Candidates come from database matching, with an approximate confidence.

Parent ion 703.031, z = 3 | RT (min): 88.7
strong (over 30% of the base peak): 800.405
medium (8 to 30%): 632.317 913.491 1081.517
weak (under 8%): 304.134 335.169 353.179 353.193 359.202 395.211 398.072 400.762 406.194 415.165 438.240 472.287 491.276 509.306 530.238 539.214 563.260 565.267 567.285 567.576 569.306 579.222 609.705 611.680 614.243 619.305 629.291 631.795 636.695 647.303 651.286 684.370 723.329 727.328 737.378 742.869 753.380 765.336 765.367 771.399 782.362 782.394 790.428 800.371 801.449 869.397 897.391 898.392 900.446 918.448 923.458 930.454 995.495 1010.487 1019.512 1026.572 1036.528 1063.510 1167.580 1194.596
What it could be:
#1 LASPVSFSEYILPAC[Carbamidomethyl]LPSR - 0.90
Modified residues: carbamidomethylation on C15
Molecular formula: C96H151N23O28S
Calculated mass: 2106.0820 Da
Share of listed intensity explained: 71%
Cleavages seen: 7 of 18
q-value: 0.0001
Neutral mass: 2106.071 Da
Stretches of unproven order: L1-E9, P13-A14, P17-R19
Assignments:
359.202	y3+
406.194	int EYI
472.287	y4+
632.317	y5+
647.303	int PVSFSE
684.370	b7-H2O+
771.399	b8-H2O+
782.394	y7-H2O+
800.405	y7+
900.446	b9-H2O+
913.491	y8+
918.448	b9+
1026.572	y9+
1063.510	b10-H2O+
1081.517	b10+
1194.596	b11+

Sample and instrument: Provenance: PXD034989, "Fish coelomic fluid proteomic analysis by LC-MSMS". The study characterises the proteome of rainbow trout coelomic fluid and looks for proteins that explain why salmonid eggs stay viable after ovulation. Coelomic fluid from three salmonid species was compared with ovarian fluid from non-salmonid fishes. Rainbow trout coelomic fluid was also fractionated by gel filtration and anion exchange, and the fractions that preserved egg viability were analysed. The protein sample was treated with trypsin for digestion. Instrument = timsTOF Pro.